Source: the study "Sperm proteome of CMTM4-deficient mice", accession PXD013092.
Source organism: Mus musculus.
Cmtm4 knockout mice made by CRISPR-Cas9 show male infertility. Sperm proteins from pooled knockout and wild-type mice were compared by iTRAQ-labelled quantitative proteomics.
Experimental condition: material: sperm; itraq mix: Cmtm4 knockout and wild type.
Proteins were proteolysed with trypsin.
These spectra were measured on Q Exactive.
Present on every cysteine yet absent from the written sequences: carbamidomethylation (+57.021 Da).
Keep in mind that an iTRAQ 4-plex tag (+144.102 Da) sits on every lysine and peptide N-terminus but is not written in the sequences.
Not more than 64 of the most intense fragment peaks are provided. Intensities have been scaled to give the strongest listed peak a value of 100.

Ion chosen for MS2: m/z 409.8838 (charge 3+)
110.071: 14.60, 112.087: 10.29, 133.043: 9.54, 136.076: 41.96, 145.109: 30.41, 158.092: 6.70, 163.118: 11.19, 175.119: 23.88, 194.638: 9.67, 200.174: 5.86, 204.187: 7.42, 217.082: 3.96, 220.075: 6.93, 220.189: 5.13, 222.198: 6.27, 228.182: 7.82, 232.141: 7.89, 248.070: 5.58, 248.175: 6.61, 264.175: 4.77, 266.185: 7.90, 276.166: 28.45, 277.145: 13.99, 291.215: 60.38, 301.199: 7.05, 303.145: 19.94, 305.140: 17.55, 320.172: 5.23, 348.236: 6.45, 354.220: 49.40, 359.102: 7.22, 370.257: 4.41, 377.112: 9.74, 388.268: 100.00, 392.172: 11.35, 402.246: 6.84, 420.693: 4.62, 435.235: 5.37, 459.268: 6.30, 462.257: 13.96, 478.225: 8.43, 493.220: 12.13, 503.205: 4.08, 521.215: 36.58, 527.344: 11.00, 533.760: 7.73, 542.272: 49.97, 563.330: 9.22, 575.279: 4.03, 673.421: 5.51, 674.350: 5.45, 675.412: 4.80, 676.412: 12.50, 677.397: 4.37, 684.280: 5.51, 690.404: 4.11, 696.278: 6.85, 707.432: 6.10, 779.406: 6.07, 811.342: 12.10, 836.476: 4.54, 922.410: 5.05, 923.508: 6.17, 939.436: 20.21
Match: CSEYRPK
Conf.: 99%
PTMs: only the fixed ones; Chemical formula: C47[13C]6H86N14[15N]2O15S; Bonds covered: 6 of 6; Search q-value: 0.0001
Peaks accounted for: [(112.087, "R-NH3 immonium"), (133.043, "C(cam) immonium"), (136.076, "Y immonium"), (145.109, "tag ion"), (194.638, "y2 2+"), (217.082, "SE internal"), (264.175, "y3-NH3 2+"), (277.145, "a1"), (291.215, "y1"), (305.140, "b1"), (320.172, "YR internal"), (354.220, "y4 2+"), (370.257, "y2-H2O"), (388.268, "y2"), (392.172, "b2"), (420.693, "b5 2+"), (462.257, "y6 2+"), (493.220, "a3"), (503.205, "b3-H2O"), (521.215, "b3"), (527.344, "y3-NH3"), (684.280, "b4"), (690.404, "y4-NH3"), (707.432, "y4"), (836.476, "y5"), (923.508, "y6")]